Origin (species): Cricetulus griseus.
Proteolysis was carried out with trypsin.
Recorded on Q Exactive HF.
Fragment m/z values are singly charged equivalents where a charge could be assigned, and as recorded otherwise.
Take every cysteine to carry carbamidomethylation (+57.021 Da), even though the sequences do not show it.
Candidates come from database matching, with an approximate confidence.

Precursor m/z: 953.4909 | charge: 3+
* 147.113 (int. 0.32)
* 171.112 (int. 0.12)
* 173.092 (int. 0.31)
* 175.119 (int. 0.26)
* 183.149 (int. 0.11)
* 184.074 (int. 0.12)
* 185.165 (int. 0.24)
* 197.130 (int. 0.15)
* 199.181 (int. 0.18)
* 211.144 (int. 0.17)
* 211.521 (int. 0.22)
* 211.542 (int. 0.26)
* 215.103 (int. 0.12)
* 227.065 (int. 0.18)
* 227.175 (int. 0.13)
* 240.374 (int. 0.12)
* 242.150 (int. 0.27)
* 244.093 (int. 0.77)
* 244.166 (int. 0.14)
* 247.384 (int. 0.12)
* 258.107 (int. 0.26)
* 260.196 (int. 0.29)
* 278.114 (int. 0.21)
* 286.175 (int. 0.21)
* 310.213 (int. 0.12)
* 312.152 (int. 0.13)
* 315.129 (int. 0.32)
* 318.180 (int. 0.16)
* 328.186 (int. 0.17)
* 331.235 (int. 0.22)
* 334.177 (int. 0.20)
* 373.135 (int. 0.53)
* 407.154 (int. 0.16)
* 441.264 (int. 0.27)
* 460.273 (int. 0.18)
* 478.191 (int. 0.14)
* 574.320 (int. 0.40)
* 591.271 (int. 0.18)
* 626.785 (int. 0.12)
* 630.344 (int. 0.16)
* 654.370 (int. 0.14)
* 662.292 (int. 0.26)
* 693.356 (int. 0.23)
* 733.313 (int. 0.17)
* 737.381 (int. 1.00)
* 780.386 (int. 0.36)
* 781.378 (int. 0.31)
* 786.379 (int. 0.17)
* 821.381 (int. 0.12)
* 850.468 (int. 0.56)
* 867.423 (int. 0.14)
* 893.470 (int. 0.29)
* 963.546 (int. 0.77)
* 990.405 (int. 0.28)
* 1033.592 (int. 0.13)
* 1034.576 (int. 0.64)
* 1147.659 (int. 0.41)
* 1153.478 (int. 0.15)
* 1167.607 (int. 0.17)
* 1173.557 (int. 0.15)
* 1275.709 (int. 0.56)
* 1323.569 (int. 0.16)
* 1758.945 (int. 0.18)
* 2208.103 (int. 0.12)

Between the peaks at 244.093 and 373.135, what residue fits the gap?
Gap 129.042: glutamate (E), residue mass 129.043.

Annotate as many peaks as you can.
ion	m/z
y1	147.113
internal VA	171.112
internal LI-CO	199.181
b2-NH3	227.065
internal LI	227.175
internal LGA	242.150
b2	244.093
internal QE	258.107
y2	260.196
internal YN	278.114
internal NEA	315.129
internal VAF	318.180
y3	331.235
internal YVA	334.177
b3	373.135
internal YNE	407.154
y4	460.273
internal YNEA	478.191
y5	574.320
b6	733.313
y6	737.381
y7	850.468
y8	963.546
b8	990.405
y9	1034.576
y10	1147.659
b9	1153.478
y12	1275.709
b11	1323.569

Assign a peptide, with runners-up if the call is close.
DQEVNFQEYVAFLGALALIYNEALK
Estimated probability: 99%

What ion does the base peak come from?
Assignment for m/z 737.381: y6, i.e. the last 6 residues (YNEALK), charge 1+.

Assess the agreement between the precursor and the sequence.
The error is -1.0 ppm relative to the theoretical m/z of 953.4919.